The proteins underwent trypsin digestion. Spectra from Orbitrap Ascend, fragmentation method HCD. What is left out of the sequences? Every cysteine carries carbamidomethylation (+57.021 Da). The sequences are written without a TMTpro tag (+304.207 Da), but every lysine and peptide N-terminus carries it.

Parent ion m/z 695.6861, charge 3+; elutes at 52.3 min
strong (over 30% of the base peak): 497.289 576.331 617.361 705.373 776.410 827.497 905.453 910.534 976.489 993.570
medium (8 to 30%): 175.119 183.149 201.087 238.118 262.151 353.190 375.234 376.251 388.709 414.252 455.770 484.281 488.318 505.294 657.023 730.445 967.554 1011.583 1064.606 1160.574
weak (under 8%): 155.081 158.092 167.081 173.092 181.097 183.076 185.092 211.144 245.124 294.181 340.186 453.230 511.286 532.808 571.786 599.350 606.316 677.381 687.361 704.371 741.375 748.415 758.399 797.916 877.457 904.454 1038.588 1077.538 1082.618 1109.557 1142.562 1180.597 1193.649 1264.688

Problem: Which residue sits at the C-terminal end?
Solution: Arginine, written R.

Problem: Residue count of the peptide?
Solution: The peptide has 16 residues.

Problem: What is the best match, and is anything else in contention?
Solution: AEAEAEATT(ph)PIELISR
Probability correct: 0.99

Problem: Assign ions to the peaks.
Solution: y_1 175.119; y_2 262.151; y_3 375.234; y_4 488.318; y_5 617.361; y_6 730.445; y_7 827.497; y_7++ 414.252; y_9 1109.557; y_10 1180.597; b_1 376.251; b_2 505.294; b_3 576.331; b_4 705.373; b_5 776.410; b_6 905.453; b_7 976.489; b_8 1077.538; y_1-NH3 158.092; y_2-NH3 245.124; y_5-H2O 599.350; y_8-H3PO4 910.534; y_8-H3PO4++ 455.770; y_9-H3PO4 1011.583; y_10-H3PO4 1082.618; b_4-H2O 687.361; b_5-H2O 758.399; b_9-H3PO4 1160.574; a_4 677.381; a_5 748.415; a_6 877.457; AT-H2O internal 155.081; AT internal 173.092; EA-H2O internal 183.076; PI-CO internal 183.149; EA internal 201.087; PI internal 211.144; PIE internal 340.186

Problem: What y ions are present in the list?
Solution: y1, y2, y3, y4, y5, y6, y7, y9 and y10.

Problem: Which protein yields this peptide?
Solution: Protein turtle homolog B (IGSF9B, Q9UPX0), residues 837 to 852.

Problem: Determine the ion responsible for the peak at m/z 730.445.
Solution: What appears at m/z 730.445 is y_6, namely the last 6 residues (IELISR), charge 1+.

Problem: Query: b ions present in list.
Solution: b1, b2, b3, b4, b5, b6, b7 and b8.